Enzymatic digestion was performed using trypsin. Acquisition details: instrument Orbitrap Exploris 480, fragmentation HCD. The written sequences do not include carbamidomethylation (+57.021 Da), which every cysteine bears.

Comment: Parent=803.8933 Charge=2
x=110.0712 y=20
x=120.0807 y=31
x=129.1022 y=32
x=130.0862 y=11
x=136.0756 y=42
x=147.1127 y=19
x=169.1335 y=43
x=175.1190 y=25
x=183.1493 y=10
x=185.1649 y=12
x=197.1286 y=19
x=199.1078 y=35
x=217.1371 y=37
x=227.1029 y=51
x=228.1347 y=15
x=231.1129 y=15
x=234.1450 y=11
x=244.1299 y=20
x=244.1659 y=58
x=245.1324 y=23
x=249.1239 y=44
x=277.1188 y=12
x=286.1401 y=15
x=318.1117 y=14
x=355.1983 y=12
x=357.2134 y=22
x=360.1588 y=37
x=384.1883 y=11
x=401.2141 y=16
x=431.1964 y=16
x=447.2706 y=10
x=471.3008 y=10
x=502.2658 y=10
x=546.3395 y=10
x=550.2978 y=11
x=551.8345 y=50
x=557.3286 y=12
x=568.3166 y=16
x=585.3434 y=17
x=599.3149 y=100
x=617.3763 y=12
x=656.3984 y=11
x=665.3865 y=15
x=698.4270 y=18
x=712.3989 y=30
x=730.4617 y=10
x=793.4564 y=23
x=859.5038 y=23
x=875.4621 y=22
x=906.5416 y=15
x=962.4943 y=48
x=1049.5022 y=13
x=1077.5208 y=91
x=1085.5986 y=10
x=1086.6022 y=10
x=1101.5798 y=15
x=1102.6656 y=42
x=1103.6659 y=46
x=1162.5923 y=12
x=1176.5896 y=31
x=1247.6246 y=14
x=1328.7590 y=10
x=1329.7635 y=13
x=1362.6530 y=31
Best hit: LMDAVDSYIPTPER
Probability correct: 0.99
PTMs: none
Chemical formula: C70H111N17O24S
Monoisotopic mass: 1605.7709 Da
Mass error: +0.7 ppm
Intensity explained: 40%
Cleavages seen: 11 of 13
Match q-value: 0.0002
Neutral mass: 1605.772 Da
Order not fixed by the main ion series: L1-M2, P12-E13
Assigned peaks:
x=110.0712 y=20 <unknown>
x=120.0807 y=31 <unknown>
x=129.1022 y=32 <unknown>
x=130.0862 y=11 <unknown>
x=136.0756 y=42 <Y immonium>
x=147.1127 y=19 <unknown>
x=169.1335 y=43 <unknown>
x=175.1190 y=25 <y1+>
x=183.1493 y=10 <unknown>
x=185.1649 y=12 <unknown>
x=197.1286 y=19 <unknown>
x=199.1078 y=35 <unknown>
x=217.1371 y=37 <a2+>
x=227.1029 y=51 <unknown>
x=228.1347 y=15 <unknown>
x=231.1129 y=15 <unknown>
x=234.1450 y=11 <unknown>
x=244.1299 y=20 <unknown>
x=244.1659 y=58 <unknown>
x=245.1324 y=23 <b2+>
x=249.1239 y=44 <unknown>
x=277.1188 y=12 <unknown>
x=286.1401 y=15 <int(DAV)>
x=318.1117 y=14 <int(MDA)>
x=355.1983 y=12 <unknown>
x=357.2134 y=22 <unknown>
x=360.1588 y=37 <b3+>
x=384.1883 y=11 <y3-NH3+>
x=401.2141 y=16 <y3+>
x=431.1964 y=16 <b4+>
x=447.2706 y=10 <unknown>
x=471.3008 y=10 <unknown>
x=502.2658 y=10 <y4+>
x=546.3395 y=10 <unknown>
x=550.2978 y=11 <unknown>
x=551.8345 y=50 <unknown>
x=557.3286 y=12 <unknown>
x=568.3166 y=16 <unknown>
x=585.3434 y=17 <unknown>
x=599.3149 y=100 <y5+>
x=617.3763 y=12 <unknown>
x=656.3984 y=11 <unknown>
x=665.3865 y=15 <unknown>
x=698.4270 y=18 <unknown>
x=712.3989 y=30 <y6+>
x=730.4617 y=10 <unknown>
x=793.4564 y=23 <unknown>
x=859.5038 y=23 <unknown>
x=875.4621 y=22 <y7+>
x=906.5416 y=15 <unknown>
x=962.4943 y=48 <y8+>
x=1049.5022 y=13 <unknown>
x=1077.5208 y=91 <y9+>
x=1085.5986 y=10 <unknown>
x=1086.6022 y=10 <unknown>
x=1101.5798 y=15 <unknown>
x=1102.6656 y=42 <unknown>
x=1103.6659 y=46 <unknown>
x=1162.5923 y=12 <unknown>
x=1176.5896 y=31 <y10+>
x=1247.6246 y=14 <y11+>
x=1328.7590 y=10 <unknown>
x=1329.7635 y=13 <unknown>
x=1362.6530 y=31 <y12+>